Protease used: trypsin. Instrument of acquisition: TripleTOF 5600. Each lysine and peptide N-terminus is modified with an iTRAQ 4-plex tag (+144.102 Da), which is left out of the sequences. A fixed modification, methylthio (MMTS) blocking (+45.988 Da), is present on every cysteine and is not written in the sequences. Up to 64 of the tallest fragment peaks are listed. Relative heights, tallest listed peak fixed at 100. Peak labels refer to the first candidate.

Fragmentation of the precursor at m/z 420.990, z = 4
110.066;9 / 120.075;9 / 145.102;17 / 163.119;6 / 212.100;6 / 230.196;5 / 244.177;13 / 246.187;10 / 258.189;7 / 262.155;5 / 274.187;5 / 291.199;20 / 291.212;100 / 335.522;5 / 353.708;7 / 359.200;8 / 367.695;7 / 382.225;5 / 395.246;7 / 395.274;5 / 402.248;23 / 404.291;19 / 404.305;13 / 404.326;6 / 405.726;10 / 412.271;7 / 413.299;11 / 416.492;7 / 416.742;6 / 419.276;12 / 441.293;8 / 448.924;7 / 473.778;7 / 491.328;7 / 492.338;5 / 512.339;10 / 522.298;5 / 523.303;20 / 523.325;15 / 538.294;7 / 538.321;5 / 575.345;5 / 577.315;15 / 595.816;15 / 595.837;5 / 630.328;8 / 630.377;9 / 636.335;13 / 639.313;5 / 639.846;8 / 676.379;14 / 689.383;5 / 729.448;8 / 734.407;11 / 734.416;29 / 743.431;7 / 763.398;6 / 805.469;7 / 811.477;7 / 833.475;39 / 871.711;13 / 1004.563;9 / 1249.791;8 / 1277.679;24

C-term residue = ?
K = lysine.

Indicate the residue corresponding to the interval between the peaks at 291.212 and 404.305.
A residue mass of 113.084, that of leucine or isoleucine (L/I), matches the observed gap of 113.093.

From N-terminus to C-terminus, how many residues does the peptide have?
12 residues in total.

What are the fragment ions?
int PN at 212.100, a1 at 230.196, b1 at 258.189, b3++ at 262.155, y1-NH3 at 274.187, y1 at 291.212, b5-NH3++ at 359.200, b2 at 395.246, y2 at 404.305, p-H2O++++ at 416.492, p-NH3++++ at 416.742, b7++ at 473.778, y3 at 491.328, y8-H2O++ at 522.298, b3 at 523.303, b8++ at 538.294, b9++ at 595.816, b10-H2O++ at 630.328, b5 at 734.407, a6 at 805.469, b6 at 833.475, b10 at 1277.679

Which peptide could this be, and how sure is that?
* IHQPNVLEDSIK [0.99]